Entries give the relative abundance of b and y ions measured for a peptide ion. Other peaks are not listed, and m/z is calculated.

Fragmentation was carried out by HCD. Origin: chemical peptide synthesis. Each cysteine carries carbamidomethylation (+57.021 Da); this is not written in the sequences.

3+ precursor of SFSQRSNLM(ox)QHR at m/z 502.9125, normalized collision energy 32
> 175.12 9 "y1"
> 235.11 11 "b2"
> 294.14 1 "y4^2"
> 312.18 3 "y2"
> 350.68 2 "y5^2"
> 440.24 8 "y3"
> 529.27 3 "y8^2"
> 587.27 6 "y4"
> 593.30 9 "y9^2"
> 636.81 100 "y10^2"
> 700.36 1 "y5"
> 710.35 7 "y11^2"
> 807.37 5 "b7"

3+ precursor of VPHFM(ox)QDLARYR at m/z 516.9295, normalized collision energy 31
> 175.12 9 "y1"
> 197.13 16 "b2"
> 334.19 9 "b3"
> 338.18 2 "y2"
> 339.71 79 "y5^2"
> 461.25 7 "y7^2"
> 534.77 21 "y8^2"
> 608.30 100 "y9^2"
> 676.83 70 "y10^2"
> 678.40 5 "y5"
> 725.36 26 "y11^2"

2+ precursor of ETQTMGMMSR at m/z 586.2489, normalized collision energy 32
> 175.12 12 "y1"
> 231.10 3 "b2"
> 262.15 13 "y2"
> 356.65 2 "y6^2"
> 359.16 2 "b3"
> 393.19 17 "y3"
> 460.20 3 "b4"
> 524.23 12 "y4"
> 581.25 100 "y5"
> 712.29 51 "y6"
> 813.34 57 "y7"
> 941.40 18 "y8"

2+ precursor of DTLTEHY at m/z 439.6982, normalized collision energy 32
> 182.08 6 "y1"
> 217.08 34 "b2"
> 319.14 100 "y2"
> 331.66 1 "y5^2"
> 448.18 18 "y3"
> 549.23 64 "y4"
> 662.31 47 "y5"

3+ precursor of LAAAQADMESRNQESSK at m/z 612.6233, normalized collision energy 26
> 185.13 24 "b2"
> 256.17 12 "b3"
> 327.20 4 "b4"
> 468.23 2 "y8^2"
> 598.27 4 "y10^2"
> 655.79 8 "y11^2"
> 691.30 27 "y12^2"
> 755.33 31 "y13^2"
> 790.85 36 "y14^2"
> 826.37 100 "y15^2"
> 861.89 33 "y16^2"